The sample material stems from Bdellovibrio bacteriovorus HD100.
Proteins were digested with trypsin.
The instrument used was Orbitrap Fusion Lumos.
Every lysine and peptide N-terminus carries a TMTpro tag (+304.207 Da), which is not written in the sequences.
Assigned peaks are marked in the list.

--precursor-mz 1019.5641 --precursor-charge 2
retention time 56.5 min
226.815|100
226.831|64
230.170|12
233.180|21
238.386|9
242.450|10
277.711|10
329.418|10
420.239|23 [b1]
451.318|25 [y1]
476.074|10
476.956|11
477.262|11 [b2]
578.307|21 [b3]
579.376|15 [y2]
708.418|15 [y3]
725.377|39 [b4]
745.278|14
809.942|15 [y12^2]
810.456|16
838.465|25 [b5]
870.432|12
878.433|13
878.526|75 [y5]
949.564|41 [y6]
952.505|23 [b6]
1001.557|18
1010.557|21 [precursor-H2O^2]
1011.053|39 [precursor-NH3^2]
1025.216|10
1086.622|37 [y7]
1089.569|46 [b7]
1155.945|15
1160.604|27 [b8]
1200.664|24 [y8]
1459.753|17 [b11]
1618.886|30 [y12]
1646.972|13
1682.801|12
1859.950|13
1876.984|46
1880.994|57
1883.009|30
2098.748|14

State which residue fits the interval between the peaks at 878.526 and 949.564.
gap=71.038; residue=alanine (A); residue mass=71.037

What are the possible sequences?
DGTFINHAGLEQK (99%)

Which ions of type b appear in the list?
b1, b2, b3, b4, b5, b6, b7, b8 and b11.

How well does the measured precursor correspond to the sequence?
That is an error of -0.2 ppm, since the calculated m/z is 1019.5643.